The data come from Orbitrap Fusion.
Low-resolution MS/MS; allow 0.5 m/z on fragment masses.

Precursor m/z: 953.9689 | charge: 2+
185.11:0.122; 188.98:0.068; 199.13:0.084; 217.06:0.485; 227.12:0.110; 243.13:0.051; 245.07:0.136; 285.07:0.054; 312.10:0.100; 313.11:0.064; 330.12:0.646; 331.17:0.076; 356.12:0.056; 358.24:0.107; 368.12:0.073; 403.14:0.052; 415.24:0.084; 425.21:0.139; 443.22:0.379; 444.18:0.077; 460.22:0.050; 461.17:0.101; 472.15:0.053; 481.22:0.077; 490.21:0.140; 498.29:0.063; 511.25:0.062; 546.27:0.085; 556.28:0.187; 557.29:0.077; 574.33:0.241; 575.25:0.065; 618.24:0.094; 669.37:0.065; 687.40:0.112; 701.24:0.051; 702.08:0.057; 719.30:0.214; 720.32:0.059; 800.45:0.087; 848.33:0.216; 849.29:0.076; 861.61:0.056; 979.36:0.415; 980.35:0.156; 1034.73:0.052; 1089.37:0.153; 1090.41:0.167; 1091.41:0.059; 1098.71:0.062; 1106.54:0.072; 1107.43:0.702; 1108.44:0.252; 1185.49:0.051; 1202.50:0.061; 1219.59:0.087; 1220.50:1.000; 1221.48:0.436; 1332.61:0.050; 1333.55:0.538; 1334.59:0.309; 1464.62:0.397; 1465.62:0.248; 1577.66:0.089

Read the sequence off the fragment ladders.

Precursor: m/z 953.9689; charge: 2+; neutral mass: 1905.923 Da.

y ladder, starting at 19.018 for water plus a proton, read from the C-terminus:
y? 185.11: +166.09 = a gap (residues unknown)
y? 403.14: +218.03 = tentatively A + F, or A + M(+15.99), or M + S, order unknown
y? 490.21: +87.07 = S
y? 618.24: +128.03 = K/Q
y? 719.30: +101.06 = T
y? 848.33: +129.03 = E
y? 979.36: +131.03 = M
y? 1107.43: +128.07 = K/Q
y? 1220.50: +113.07 = L/I
y? 1333.55: +113.05 = L/I
y? 1464.62: +131.07 = M
y? 1577.66: +113.04 = L/I
Remaining mass between the last y ion and MH+: 329.27 = a gap (residues unknown)

We read the b series from the N-terminus, starting from a proton (1.007):
b2 217.06: +216.05 = tentatively D + T, or E + S, order unknown
b3 330.12: +113.06 = L/I
b4 443.22: +113.10 = L/I
b5 574.33: +131.11 = M
b6 687.40: +113.07 = L/I
b7 800.45: +113.05 = L/I

These steps get as far as {216.05}LLMLL(K/Q)MET(K/Q)S{218.03}{166.09}, leaving the gaps open. I and L are not distinguished.

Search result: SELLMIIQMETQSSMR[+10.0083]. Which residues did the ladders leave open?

SE accounts for the 216.05 gap (calc. 216.075).
SM accounts for the 218.03 gap (calc. 218.073).
R[+10.0083] accounts for the 166.09 gap (calc. 166.109).
Peptide mass: 1905.924 Da (calculated).

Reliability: 99%
Annotation:
185.11  y1+
188.98  a2+
199.13  b2-H2O+
217.06  b2+
312.10  b3-H2O+
330.12  b3+
403.14  y3+
415.24  a4+
425.21  b4-H2O+
443.22  b4+
444.18  b4+ isotope
472.15  y4-H2O+
481.22  y8-H2O++
490.21  y4+
546.27  a5+
556.28  b5-H2O+
557.29  b5-H2O+ isotope
574.33  b5+
575.25  b5+ isotope
618.24  y5+
669.37  b6-H2O+
687.40  b6+
701.24  y6-H2O+
719.30  y6+
720.32  y6+ isotope
800.45  b7+
848.33  y7+
849.29  y7+ isotope
979.36  y8+
980.35  y8+ isotope
1089.37  y9-H2O+
1090.41  y9-NH3+
1091.41  y9-NH3+ isotope
1107.43  y9+
1108.44  y9+ isotope
1202.50  y10-H2O+
1220.50  y10+
1221.48  y10+ isotope
1333.55  y11+
1334.59  y11+ isotope
1464.62  y12+
1465.62  y12+ isotope
1577.66  y13+